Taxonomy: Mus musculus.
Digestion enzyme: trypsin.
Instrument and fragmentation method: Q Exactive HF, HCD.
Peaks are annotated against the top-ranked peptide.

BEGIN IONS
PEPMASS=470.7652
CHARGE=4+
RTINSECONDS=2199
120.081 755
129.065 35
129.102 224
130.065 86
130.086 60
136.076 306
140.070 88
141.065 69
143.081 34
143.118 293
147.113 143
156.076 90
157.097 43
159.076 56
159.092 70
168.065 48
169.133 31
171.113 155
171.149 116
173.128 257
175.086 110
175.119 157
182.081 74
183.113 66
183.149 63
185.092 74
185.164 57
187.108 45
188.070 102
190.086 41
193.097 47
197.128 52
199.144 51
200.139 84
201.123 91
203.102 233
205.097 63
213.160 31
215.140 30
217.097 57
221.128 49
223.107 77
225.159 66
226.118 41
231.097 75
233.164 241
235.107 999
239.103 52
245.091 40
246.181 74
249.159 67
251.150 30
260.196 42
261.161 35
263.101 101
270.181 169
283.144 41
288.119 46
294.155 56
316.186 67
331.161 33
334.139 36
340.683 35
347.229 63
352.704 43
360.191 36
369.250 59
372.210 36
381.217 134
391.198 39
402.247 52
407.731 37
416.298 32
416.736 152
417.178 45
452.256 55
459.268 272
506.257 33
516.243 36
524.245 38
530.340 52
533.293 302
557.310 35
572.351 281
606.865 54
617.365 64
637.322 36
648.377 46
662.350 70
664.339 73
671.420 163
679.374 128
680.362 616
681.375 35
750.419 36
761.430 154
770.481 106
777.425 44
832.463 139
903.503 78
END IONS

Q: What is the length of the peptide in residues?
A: Peptide length = 18 residues.

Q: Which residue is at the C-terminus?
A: Arginine (R).

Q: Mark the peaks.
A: a2 = 203.102, y1 = 175.119, y7 = 761.430, y8^2 = 416.736, y8 = 832.463, y7^2 = 381.217, y3-NH3^2 = 200.139, y9 = 903.503, b2 = 231.097, y5 = 617.365, y9^2 = 452.256, y4 = 530.340, y6^2 = 352.704, b5 = 524.245, y8-H2O^2 = 407.731, b7 = 750.419, b6 = 637.322, y7-H2O^2 = 372.210, y11-NH3^2 = 557.310, y3 = 416.298

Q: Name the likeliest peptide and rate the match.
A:
1. TEVGHLIQVAAGSSNLKR: secure, 99%

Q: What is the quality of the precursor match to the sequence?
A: Calculation gives m/z 470.7642, hence an error of +2.2 ppm.

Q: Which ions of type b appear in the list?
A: b2, b5, b6 and b7.